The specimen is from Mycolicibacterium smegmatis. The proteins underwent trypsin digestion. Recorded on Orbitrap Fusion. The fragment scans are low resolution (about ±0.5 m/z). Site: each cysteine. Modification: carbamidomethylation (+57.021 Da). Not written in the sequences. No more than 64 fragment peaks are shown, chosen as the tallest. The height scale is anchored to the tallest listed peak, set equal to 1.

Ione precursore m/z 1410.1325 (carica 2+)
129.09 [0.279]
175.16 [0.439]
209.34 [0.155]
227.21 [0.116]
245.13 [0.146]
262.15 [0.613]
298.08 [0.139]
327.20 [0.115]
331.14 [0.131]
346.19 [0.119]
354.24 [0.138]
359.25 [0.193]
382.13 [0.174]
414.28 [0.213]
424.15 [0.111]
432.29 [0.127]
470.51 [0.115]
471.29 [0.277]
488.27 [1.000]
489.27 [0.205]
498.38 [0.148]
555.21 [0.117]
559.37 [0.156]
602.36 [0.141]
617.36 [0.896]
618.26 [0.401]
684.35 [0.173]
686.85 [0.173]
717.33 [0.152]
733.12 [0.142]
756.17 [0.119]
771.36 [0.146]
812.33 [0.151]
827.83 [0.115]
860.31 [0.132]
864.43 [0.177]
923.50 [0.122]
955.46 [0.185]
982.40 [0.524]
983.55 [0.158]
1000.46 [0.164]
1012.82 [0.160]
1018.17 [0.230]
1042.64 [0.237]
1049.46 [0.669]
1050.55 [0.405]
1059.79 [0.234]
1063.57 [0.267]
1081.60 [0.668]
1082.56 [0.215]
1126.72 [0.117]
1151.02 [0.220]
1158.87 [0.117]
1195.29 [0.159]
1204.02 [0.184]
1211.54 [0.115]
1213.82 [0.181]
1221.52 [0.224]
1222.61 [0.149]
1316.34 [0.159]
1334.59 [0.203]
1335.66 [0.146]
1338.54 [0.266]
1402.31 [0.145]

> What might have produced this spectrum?
- GIKDTSDQHVWAFLGDGEMDEPESR 99%

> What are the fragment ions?
m/z 175.16: y1
m/z 245.13: y2-NH3
m/z 262.15: y2
m/z 414.28: b4
m/z 471.29: y4-NH3
m/z 488.27: y4
m/z 489.27: y4 13C
m/z 498.38: b5-NH3
m/z 602.36: b6
m/z 617.36: y5
m/z 618.26: y5 13C
m/z 717.33: b7
m/z 982.40: b9
m/z 983.55: b9 13C
m/z 1049.46: y9
m/z 1050.55: y9 13C
m/z 1063.57: b10-H2O
m/z 1081.60: b10
m/z 1082.56: b10 13C
m/z 1221.52: y11
m/z 1222.61: y11 13C
m/z 1334.59: y12
m/z 1335.66: y12 13C
m/z 1338.54: b12

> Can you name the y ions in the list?
y1, y2, y4, y5, y9, y11 and y12.

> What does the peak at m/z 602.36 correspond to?
m/z 602.36: b6, the first 6 residues (GIKDTS), charge 1+.